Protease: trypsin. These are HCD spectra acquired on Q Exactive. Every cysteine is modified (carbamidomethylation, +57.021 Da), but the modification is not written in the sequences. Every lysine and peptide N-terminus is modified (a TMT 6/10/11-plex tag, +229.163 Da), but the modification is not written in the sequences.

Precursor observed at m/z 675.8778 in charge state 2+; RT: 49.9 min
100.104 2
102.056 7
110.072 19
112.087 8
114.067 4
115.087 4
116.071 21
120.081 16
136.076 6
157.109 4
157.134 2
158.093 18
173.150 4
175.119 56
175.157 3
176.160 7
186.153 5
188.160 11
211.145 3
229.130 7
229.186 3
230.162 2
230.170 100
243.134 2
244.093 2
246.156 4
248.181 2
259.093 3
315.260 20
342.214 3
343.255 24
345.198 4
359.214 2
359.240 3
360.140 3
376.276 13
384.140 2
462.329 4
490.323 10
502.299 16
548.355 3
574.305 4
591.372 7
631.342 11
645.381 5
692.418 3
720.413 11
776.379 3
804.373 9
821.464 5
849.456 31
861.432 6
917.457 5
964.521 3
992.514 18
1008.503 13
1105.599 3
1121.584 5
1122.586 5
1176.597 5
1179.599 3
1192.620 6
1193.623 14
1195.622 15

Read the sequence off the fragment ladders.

The neutral mass of the precursor (m/z 675.8778, 2+) is 1349.741 Da.

From the C-terminus, the y series, with water plus one proton (19.018) as its origin:
y1 175.119: +156.101 = R
y2 246.156: +71.037 = A
y3 359.240: +113.084 = L/I
y4 502.299: +143.059 = E(+14.02)
y5 631.342: +129.043 = E
y7 861.432: +230.090 = a gap that could be E + T, or M + V
y8 1008.503: +147.071 = F
Between the last y ion and the whole peptide (MH+): 342.25 = L/I with the terminal +229.16

b series, read from the N-terminus, starting from a proton (1.007):
b1 343.255: +342.248 = L/I with the terminal +229.16
b2 490.323: +147.068 = F
b3 591.372: +101.049 = T
b4 720.413: +129.041 = E
b5 849.456: +129.043 = E
b6 992.514: +143.058 = E(+14.02)
b7 1105.599: +113.085 = L/I
Last b -> MH+ - H2O (whole peptide): 227.14 = a gap that could be A + R, or L/I + N, or Q + V

matched_peptide = LFTEEE[+14.0157]LAR; calculated_mass = 1349.739 Da. Telling L from I takes more than these masses.

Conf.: very likely
Explained peaks: Imm-E = 102.056; Imm-R-NH3 = 112.087; Imm-F = 120.081; y1-H2O = 157.109; y1-NH3 = 158.093; y1 = 175.119; y2-NH3 = 229.130; tag ion = 230.170; y2 = 246.156; int. EE = 259.093; a1 = 315.260; y3-NH3 = 342.214; b1 = 343.255; y3 = 359.240; int. TEE = 360.140; a2 = 462.329; b2 = 490.323; y4 = 502.299; b3 = 591.372; y5 = 631.342; a4 = 692.418; b4 = 720.413; a5 = 821.464; b5 = 849.456; y7 = 861.432; a6 = 964.521; b6 = 992.514; y8 = 1008.503; b7 = 1105.599